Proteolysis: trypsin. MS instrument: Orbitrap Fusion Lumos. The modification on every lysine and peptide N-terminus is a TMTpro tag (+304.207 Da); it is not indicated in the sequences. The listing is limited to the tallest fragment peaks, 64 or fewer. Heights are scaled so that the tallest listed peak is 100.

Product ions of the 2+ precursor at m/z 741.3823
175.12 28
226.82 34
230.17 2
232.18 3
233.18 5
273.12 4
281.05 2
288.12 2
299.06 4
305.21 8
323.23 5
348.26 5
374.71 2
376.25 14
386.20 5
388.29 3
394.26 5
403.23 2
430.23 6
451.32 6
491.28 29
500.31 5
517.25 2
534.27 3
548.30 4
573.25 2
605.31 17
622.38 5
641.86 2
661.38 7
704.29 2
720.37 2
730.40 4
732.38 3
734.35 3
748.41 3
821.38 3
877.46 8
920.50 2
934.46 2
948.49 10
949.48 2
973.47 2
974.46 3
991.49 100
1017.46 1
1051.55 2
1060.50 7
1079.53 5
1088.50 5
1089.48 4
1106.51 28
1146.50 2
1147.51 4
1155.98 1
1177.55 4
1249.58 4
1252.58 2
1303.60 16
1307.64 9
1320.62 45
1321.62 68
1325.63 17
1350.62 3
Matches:
- AN[+0.9840]GLSEAMLDR	0.99
Elemental formula: C55[13C]7H105N15[15N]2O22S
Calculated mass: 1480.7516 Da
Explained intensity: 54%
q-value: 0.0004
Peak annotations: 175.12 = y1 +R, 403.23 = y3 +LD, 534.27 = y4 +M, 605.31 = y5 +A, 734.35 = y6 +E, 821.38 = y7 +S, 934.46 = y8 +L, 991.49 = y9 +G, 1106.51 = y10 +N[+0.9840], 376.25 = b1 +A, 491.28 = b2 +N[+0.9840], 548.30 = b3 +G, 661.38 = b4 +L, 748.41 = b5 +S, 877.46 = b6 +E, 948.49 = b7 +A, 1079.53 = b8 +M, 1307.64 = b10 +LD, 273.12 = y2-NH3, 386.20 = y3-NH3, 517.25 = y4-NH3, 973.47 = y9-H2O, 974.46 = y9-NH3, 1088.50 = y10-H2O, 1089.48 = y10-NH3, 730.40 = b5-H2O, 348.26 = a1, 920.50 = a7, 732.38 = parent-H2O^2+, 288.12 = int. SEA, 305.21 = cleaved tag